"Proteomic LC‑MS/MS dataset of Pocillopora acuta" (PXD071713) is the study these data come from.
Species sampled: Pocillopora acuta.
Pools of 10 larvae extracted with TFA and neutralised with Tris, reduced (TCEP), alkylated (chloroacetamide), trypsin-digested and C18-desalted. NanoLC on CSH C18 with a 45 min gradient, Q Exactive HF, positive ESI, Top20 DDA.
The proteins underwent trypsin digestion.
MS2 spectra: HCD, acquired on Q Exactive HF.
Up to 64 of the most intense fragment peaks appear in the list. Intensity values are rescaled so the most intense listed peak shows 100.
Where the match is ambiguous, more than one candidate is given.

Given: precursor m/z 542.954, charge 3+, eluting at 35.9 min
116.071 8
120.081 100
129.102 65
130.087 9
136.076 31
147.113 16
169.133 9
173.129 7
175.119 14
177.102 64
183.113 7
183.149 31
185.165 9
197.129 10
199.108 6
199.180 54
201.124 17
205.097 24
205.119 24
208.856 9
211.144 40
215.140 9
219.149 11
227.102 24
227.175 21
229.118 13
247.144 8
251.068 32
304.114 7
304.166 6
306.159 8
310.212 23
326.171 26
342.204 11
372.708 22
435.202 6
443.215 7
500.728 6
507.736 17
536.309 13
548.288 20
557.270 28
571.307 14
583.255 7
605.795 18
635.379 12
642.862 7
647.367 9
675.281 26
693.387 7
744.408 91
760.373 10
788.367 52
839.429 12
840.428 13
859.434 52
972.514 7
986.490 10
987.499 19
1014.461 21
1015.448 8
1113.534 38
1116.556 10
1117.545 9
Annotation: 205.119 = y2 +VS, 675.281 = b6, 788.367 = b7 +I, 443.215 = b8(2+) +P, 1014.461 = b9 +E, 507.736 = b9(2+), 1113.534 = b10 +V, 557.270 = b10(2+), 605.795 = b11(2+) +P, 760.373 = a7
Assignment: GHHVDEIPEVPLVVS (99%)
Mods: none; Monoisotopic mass: 1625.8413 Da; Share of listed intensity explained: 18%; Bonds covered: 7 of 14; Neutral mass: 1625.840 Da; Termini: one end was not made by the enzyme